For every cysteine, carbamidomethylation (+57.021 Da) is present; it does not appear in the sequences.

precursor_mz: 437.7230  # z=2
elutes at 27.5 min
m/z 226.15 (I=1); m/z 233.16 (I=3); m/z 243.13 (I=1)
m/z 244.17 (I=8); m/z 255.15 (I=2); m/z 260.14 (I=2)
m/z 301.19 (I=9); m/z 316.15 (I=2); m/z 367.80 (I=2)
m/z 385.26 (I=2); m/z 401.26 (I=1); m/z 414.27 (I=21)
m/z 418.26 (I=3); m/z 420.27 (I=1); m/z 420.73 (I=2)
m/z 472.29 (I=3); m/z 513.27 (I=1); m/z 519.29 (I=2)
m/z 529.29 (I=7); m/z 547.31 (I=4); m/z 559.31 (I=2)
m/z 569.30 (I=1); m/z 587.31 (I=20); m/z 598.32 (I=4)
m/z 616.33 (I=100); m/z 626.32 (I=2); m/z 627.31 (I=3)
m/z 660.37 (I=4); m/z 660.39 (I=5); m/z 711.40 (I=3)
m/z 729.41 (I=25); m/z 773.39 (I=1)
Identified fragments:
ion	m/z
y2-17	255.15
a2	260.14
y3	385.26
y4	472.29
y5-18	569.30
y5	587.31
y6	773.39
Interpretation: TWDSLPR
Certainty: 90%
Other candidates: nothing close
Mods: none
Calculated mass: 873.4345 Da
Mass error: -3.4 ppm
Backbone bonds with an ion: 4 of 6
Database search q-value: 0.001
Order not shown by the fragments: L5-R7

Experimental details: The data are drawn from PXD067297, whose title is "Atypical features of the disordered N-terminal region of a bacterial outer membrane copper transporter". This sample is of Caulobacter vibrioides NA1000 origin. The proteins underwent trypsin digestion. Mass spectrometer used: timsTOF Pro.